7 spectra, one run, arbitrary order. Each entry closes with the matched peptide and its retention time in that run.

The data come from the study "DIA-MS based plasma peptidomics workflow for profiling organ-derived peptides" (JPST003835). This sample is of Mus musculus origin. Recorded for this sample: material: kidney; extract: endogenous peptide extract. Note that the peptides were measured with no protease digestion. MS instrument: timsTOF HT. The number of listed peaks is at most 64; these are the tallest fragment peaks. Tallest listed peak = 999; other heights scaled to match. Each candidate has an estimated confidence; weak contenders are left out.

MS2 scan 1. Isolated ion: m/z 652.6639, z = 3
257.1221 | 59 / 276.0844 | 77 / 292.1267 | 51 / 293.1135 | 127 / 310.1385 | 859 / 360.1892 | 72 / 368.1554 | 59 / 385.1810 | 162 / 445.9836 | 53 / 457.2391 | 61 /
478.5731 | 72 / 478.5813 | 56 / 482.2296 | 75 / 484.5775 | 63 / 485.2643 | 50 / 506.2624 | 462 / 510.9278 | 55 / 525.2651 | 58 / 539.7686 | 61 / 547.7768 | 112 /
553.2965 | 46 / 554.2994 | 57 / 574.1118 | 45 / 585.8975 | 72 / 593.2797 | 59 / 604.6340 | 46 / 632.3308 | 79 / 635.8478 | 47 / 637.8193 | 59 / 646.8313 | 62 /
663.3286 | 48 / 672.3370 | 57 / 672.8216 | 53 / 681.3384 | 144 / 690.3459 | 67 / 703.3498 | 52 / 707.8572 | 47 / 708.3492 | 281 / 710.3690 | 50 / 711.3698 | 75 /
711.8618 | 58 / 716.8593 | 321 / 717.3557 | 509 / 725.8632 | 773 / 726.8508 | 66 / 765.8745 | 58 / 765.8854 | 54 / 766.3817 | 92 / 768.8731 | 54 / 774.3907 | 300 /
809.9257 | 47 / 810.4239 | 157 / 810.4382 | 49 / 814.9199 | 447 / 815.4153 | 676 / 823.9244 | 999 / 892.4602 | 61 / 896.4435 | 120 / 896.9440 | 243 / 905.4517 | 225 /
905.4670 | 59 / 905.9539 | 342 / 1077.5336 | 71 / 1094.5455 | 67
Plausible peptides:
* QQQPQPHHIPTSAPVYQ: 0.99
Assigned peaks:
823.9244  b15++
310.1385  y2
725.8632  b13++
815.4153  b15-NH3++
717.3557  b13-NH3++
506.2624  y4
814.9199  b15-H2O++
905.9539  y16-NH3++
716.8593  b13-H2O++
774.3907  b14++
896.9440  b16-NH3++
905.4517  b16++
385.1810  b3
681.3384  b12-H2O++
293.1135  y2-NH3
896.4435  b16-H2O++
547.7768  b9++
766.3817  b14-NH3++ isotope
482.2296  b4
360.1892  int. PVY
1077.5336  b9-NH3
1094.5455  b9
690.3459  b12++
646.8313  b11++
368.1554  b3-NH3
257.1221  b2
637.8193  b11-H2O++
765.8745  b14-NH3++
292.1267  y2-H2O
710.3690  int. PQPHHI
485.2643  int. PHHI
553.2965  int. PTSAPV
Retention time: 15.0 min

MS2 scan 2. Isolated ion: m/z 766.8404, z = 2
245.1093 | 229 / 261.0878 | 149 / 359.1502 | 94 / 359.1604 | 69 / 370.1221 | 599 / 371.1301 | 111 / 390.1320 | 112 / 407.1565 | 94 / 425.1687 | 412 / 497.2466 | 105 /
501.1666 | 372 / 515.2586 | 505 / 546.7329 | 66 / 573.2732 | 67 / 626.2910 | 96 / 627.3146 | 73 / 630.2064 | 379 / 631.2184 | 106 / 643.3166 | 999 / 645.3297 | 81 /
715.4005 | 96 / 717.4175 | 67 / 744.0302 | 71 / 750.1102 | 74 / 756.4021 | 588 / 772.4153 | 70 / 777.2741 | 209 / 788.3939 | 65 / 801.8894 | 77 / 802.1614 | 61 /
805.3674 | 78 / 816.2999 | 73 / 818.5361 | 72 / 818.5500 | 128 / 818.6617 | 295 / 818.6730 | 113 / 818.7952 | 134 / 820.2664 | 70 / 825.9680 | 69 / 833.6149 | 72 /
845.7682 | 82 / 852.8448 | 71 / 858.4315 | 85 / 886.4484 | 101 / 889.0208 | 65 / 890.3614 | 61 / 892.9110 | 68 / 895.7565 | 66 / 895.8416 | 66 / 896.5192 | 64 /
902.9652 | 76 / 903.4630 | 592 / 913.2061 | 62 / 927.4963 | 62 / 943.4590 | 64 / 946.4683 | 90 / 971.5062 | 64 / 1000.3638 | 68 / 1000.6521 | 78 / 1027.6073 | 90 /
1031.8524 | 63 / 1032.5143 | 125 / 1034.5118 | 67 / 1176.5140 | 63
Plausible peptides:
* (pyro)-QEEMEFIQRGGPE: 0.99
Assigned peaks:
643.3166  y6
370.1221  b3
903.4630  y8
756.4021  y7
515.2586  y5
630.2064  b5
501.1666  b4
245.1093  y2
777.2741  b6
1032.5143  y9
390.1320  int. EEM
497.2466  y5-H2O
886.4484  y8-NH3
626.2910  y6-NH3
359.1604  y4
573.2732  y10-H2O++
890.3614  b7
Retention time: 30.0 min

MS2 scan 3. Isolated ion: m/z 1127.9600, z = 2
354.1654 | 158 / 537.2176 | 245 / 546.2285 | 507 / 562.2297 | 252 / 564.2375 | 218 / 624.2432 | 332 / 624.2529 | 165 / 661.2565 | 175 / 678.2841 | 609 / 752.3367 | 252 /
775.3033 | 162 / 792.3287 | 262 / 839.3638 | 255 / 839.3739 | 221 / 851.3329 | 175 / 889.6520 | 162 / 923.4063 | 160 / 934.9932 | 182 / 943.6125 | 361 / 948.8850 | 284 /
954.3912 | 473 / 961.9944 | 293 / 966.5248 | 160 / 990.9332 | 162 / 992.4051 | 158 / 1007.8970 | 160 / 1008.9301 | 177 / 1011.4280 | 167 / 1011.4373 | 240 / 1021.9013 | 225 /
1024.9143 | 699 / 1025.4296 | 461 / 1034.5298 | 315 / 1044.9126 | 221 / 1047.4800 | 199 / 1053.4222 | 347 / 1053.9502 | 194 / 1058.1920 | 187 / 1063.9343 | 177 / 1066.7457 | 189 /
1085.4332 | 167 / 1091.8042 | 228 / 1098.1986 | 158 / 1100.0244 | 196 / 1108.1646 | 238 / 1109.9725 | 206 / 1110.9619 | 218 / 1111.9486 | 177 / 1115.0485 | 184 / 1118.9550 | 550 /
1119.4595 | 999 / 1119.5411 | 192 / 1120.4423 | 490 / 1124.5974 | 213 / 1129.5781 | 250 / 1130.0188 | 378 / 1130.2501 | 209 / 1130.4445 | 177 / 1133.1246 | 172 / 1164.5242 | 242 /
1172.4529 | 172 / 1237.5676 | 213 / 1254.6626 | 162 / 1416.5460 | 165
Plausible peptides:
* AGSGSGFNGGFGSSMDSKSSGWGM: 0.99
Assigned peaks:
1119.4595  prec-NH3++
1024.9143  b22++
678.2841  b8
1118.9550  prec-H2O++
546.2285  b7-H2O
954.3912  y9
1053.4222  b23++
624.2432  y6
792.3287  b10
752.3367  y7
537.2176  y5
839.3739  y8
1044.9126  b23-NH3++
564.2375  b7
1063.9343  y22++
661.2565  b8-NH3
851.3329  b19-NH3++
1172.4529  y11
1011.4280  y21-H2O++
1085.4332  y10
1416.5460  b16
775.3033  b10-NH3
Retention time: 31.0 min

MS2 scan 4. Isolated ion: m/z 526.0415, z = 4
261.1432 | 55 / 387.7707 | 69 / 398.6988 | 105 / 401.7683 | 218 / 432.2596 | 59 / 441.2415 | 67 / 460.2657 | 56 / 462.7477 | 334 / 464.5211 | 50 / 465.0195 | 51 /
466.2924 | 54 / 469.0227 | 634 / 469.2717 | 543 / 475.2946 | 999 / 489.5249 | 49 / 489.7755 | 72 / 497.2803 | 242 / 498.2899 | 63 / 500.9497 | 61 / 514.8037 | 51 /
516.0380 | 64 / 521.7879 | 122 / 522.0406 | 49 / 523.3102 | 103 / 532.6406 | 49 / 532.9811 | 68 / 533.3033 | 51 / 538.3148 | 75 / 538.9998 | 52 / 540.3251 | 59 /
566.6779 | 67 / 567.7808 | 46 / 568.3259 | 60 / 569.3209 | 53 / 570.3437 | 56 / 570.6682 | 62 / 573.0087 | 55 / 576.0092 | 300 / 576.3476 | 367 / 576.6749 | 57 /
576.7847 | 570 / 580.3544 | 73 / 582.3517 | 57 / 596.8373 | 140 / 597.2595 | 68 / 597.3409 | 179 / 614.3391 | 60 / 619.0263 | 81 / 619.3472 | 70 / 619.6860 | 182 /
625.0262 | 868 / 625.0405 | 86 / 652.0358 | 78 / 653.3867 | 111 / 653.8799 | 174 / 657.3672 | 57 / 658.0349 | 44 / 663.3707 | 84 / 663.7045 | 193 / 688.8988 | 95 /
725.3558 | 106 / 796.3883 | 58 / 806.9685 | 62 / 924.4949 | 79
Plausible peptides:
* (ac)-ADPRDKALQDYRKKLLE: 0.99
Assigned peaks:
475.2946  y7++
625.0262  y15+++
469.0227  y15++++
576.7847  b10++
469.2717  y15++++ isotope
497.2803  int. PRDK
663.7045  y16+++ isotope
597.3409  y9++ isotope
596.8373  y9++
521.7879  prec-NH3++++
653.3867  y10++
725.3558  b6
398.6988  b7++
688.8988  y11++
663.3707  y16+++
652.0358  b16+++
597.2595  b5
614.3391  b15+++
796.3883  b7
261.1432  y2
466.2924  y7-H2O++
522.0406  prec-NH3++++ isotope
567.7808  b10-H2O++
Retention time: 21.7 min

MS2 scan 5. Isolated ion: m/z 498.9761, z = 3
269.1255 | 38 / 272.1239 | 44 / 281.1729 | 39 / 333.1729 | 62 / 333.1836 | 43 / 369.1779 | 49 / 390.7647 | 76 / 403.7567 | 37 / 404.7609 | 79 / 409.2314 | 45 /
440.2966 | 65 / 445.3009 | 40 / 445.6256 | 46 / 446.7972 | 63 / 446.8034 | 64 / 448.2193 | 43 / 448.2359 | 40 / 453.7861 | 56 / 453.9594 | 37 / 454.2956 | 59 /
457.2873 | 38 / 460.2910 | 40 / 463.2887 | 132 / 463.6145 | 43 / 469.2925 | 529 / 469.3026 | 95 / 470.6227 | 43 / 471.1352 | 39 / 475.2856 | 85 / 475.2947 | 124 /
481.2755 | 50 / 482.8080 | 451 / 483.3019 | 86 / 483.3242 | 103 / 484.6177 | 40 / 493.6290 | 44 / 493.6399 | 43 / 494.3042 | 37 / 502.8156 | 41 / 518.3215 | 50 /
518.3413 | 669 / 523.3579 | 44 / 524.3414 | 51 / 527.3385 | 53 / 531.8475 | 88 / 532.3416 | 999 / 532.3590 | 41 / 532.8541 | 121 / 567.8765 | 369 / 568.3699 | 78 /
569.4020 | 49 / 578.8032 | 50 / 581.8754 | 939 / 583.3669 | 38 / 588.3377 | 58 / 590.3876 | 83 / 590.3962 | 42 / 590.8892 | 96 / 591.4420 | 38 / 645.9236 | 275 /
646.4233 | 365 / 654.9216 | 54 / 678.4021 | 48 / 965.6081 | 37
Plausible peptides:
* RTLRPALVGVVKDA: 0.99
Assigned peaks:
532.3416  b10++
581.8754  b11++
482.8080  b9++
646.4233  b12++ isotope
645.9236  b12++
404.7609  b7++
333.1729  y3
454.2956  b8++
588.3377  y6
527.3385  b4
678.4021  b6-NH3
Retention time: 19.8 min

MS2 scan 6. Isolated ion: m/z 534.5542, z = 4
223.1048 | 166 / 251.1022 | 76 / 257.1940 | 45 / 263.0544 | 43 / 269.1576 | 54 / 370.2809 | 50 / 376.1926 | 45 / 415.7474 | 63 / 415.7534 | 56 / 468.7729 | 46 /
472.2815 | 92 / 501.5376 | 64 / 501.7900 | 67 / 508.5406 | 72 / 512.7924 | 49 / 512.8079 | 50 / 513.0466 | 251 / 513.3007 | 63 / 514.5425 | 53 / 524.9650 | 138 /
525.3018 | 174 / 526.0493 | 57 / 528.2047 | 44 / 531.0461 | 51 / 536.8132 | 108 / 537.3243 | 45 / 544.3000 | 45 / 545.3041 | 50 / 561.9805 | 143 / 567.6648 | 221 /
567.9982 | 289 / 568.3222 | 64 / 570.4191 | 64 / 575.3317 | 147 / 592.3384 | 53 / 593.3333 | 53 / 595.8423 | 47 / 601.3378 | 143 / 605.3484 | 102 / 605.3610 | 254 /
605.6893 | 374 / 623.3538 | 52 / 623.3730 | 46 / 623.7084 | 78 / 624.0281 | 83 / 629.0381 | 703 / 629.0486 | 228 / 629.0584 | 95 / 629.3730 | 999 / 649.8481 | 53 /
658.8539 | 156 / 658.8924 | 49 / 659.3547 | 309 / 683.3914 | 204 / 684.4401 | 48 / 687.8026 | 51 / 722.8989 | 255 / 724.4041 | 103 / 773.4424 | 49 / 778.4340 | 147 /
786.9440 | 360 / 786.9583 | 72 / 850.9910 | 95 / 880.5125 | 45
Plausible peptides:
* SYAIKKKDELERVAKSNR: 0.99
Assigned peaks:
629.3730  y16+++ isotope
629.0381  y16+++
786.9440  y13++
567.9982  y14+++ isotope
722.8989  y12++
605.3610  y15+++
567.6648  y14+++
683.3914  y17+++
525.3018  y13+++ isotope
223.1048  a2
658.8539  y11++
575.3317  y5
778.4340  y13-NH3++
601.3378  y10++
524.9650  y13+++
536.8132  y9++
850.9910  y14++
251.1022  b2
415.7534  y7++
592.3384  y10-H2O++
649.8481  y11-H2O++
370.2809  int. IKK
545.3041  b5-H2O
376.1926  y3
880.5125  b15++
Retention time: 7.3 min

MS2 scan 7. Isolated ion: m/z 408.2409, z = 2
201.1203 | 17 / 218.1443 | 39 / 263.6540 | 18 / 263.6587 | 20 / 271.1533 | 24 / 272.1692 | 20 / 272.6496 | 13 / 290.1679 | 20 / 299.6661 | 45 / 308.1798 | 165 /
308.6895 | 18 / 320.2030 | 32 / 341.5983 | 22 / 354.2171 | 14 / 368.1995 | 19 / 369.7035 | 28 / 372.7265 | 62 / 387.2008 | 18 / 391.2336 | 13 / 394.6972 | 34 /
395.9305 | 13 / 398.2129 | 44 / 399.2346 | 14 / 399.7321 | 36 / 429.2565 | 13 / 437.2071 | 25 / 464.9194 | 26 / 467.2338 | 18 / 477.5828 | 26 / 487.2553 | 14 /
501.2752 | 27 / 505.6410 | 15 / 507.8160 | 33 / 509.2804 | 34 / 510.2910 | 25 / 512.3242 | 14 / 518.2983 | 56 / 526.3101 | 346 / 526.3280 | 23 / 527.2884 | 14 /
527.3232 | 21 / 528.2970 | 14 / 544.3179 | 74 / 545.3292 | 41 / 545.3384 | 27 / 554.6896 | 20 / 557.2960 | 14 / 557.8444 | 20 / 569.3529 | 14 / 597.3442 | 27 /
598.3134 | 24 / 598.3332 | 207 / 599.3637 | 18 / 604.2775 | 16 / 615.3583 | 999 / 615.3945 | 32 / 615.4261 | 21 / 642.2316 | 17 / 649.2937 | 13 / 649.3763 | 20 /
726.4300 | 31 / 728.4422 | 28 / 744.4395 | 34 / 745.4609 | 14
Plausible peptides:
* SLPRGSKA: 0.99
Assigned peaks:
615.3583  y6
526.3101  int. PRGSK
598.3332  b6
308.1798  y6++
518.2983  y5
299.6661  b6++
398.2129  int. PRGS
399.7321  prec-NH3++
726.4300  b7
728.4422  y7
501.2752  y5-NH3
597.3442  y6-H2O
201.1203  b2
399.2346  prec-H2O++
429.2565  int. RGSK
Retention time: 4.5 min